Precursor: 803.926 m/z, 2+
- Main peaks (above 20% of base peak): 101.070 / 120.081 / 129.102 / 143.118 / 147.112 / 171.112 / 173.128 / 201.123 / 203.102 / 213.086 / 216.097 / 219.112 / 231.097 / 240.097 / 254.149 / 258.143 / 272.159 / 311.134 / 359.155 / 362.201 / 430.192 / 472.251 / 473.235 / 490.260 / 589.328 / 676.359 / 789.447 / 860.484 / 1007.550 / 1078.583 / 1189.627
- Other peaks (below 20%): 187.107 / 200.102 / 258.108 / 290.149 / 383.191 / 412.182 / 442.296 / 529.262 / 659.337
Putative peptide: AVTEQAFALSVQSQK
Confidence in the match: confident, 99%
Molecular formula: C70H115N19O24; Intensity explained: 96%; Bond coverage: 11 of 14; Protein match: Restriction endonuclease type IV Mrr domain-containing protein (HMPREF9195_01052, A0AA87NM58); Measured neutral mass: 1605.837 Da
Matched peaks: y6 at 676.359 | a2 at 143.118 | b2 at 171.112 | y9 at 1007.550 | y3 at 362.201 | internal TE at 231.097 | y10 at 1078.583 | y7 at 789.447 | y8 at 860.484 | y4 at 490.260 | y4-NH3 at 473.235 | immonium Q at 101.070 | internal TE-CO at 203.102 | internal TEQ at 359.155 | b3 at 272.159 | b3-H2O at 254.149 | y1 at 147.112 | immonium F at 120.081 | y4-H2O at 472.251 | internal VT at 201.123 | internal TEQA at 430.192 | internal QS at 216.097 | internal EQ-H2O at 240.097 | internal TE-H2O at 213.086 | y1-H2O at 129.102 | y5 at 589.328 | internal VT-CO at 173.128 | internal AF at 219.112 | y11-NH3 at 1189.627 | y2-NH3 at 258.143 | b4-H2O at 383.191 | internal QA at 200.102 | internal AFA at 290.149 | internal EQ at 258.108 | b5 at 529.262 | y6-NH3 at 659.337 | internal SV at 187.107

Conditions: The sample: material: cell pellet. The protease here was trypsin. For these measurements the instrument was Q Exactive.